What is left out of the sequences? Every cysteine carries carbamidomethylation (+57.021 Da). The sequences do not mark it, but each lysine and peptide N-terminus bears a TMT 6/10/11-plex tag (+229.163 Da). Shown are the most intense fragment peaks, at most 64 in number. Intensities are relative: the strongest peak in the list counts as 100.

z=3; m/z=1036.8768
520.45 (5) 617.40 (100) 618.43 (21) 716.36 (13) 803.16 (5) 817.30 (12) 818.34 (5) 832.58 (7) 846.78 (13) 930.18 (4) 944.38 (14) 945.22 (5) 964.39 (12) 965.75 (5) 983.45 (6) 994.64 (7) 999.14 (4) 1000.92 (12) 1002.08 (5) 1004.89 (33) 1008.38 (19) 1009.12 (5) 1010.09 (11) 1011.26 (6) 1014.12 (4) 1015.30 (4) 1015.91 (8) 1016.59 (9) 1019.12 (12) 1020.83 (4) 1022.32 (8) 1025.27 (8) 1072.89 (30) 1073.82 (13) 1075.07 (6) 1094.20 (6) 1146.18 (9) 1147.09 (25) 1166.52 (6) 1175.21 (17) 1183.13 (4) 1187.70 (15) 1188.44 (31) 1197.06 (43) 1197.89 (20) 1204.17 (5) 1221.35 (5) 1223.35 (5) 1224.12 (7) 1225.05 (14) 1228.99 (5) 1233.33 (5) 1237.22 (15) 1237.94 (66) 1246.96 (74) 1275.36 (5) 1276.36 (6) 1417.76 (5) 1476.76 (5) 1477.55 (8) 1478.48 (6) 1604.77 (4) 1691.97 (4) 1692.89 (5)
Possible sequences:
  YYRITYGETGGNSPVQEFTVPGSK - confident
Mods: only the fixed ones
Calculated monoisotopic mass: 3107.5970 Da
Precursor mass error: +3.7 ppm
Bond coverage: 9 of 23
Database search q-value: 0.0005
Protein: Fibronectin (FN1, P02751)
Protein positions: 1568-1591
Organism: Homo sapiens
Residues whose order the peaks leave open: Y1-N12, P14-V15, G22-K24
Fragment ions: 617.40 y4; 1246.96 b20 2+; 1237.94 b20-H2O 2+ or b20-NH3 2+; 1197.06 b19 2+; 1188.44 b19-H2O 2+ or b19-NH3 2+; 1072.89 b17 2+; 618.43 y4 isotope; 1008.38 b16 2+; 944.38 b15 2+; 846.78 b13 2+; 716.36 y5; 817.30 y6; 964.39 y7; 520.45 y3; 803.16 b12 2+; 818.34 y6 isotope; 1417.76 y11; 1604.77 b12

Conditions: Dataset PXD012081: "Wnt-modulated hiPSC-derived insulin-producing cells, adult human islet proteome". Taxon: Homo sapiens. Experimental condition: run type: fraction series; material: hiPSC-derived pancreatic endocrine cells and adult pancreatic islets (mixed in TMT pool); extract: basic pH reversed-phase peptide fraction. Digested with trypsin. MS/MS on Orbitrap Fusion, fragmentation by CID. Fragment m/z values are accurate only to about 0.5.